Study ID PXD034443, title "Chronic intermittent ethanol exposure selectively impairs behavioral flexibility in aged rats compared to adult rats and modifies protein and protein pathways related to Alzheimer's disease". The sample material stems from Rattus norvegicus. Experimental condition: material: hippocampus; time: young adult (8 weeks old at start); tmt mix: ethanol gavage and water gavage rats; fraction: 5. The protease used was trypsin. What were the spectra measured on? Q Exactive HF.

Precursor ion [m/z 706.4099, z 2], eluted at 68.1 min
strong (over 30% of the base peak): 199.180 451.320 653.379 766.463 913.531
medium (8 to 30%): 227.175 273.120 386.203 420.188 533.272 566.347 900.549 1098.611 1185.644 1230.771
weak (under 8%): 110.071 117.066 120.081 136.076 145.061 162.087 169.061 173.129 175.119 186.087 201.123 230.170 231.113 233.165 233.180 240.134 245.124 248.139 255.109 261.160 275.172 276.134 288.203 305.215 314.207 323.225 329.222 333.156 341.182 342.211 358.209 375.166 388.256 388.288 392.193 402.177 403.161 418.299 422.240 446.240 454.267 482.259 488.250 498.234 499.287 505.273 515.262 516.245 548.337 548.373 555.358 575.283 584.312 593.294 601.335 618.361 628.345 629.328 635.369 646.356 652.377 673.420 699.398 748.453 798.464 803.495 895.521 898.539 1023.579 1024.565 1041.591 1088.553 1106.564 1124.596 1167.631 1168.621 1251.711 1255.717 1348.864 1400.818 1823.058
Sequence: IISGQFLSDK(+304.21)
ID confidence: firm
PTMs: a TMTpro tag on K10
Formula: C58[13C]7H107N13[15N]2O19
Mass error: +0.7 ppm
Protein: 1-phosphatidylinositol 4,5-bisphosphate phosphodiesterase beta-1 (Plcb1, P10687)
Observed mass: 1410.805 Da
Fragment assignments:
- y3, 653.38
- y4, 766.46
- y5, 913.53
- y1, 451.32
- a2, 199.18
- y2, 566.35
- y8, 1185.64
- internal SGQ, 273.12
- b2, 227.18
- internal SGQF, 420.19
- internal ISGQ, 386.20
- y7, 1098.61
- internal GQ, 186.09
- b6, 646.36
- cleaved tag, 305.22
- internal SG, 145.06
- internal IS, 201.12
- internal GQF, 333.16
- internal FL, 261.16
- y3-H2O, 635.37
- b3, 314.21
- immonium F, 120.08
- y4-H2O, 748.45
- y6-H2O, 1023.58
- b5, 499.29
- internal FL-CO, 233.17
- y6, 1041.59
- y5-H2O, 895.52
- a6, 618.36
- y6-NH3, 1024.57
- y8-NH3, 1168.62
- internal QF, 276.13
- internal QF-CO, 248.14
- b5-NH3, 482.26
- b6-H2O, 628.35
- y8-H2O, 1167.63
- internal SGQ-H2O, 255.11
- b6-NH3, 629.33
- internal SG-CO, 117.07
- internal GQFL, 446.24
- internal IS-CO, 173.13
- y2-H2O, 548.34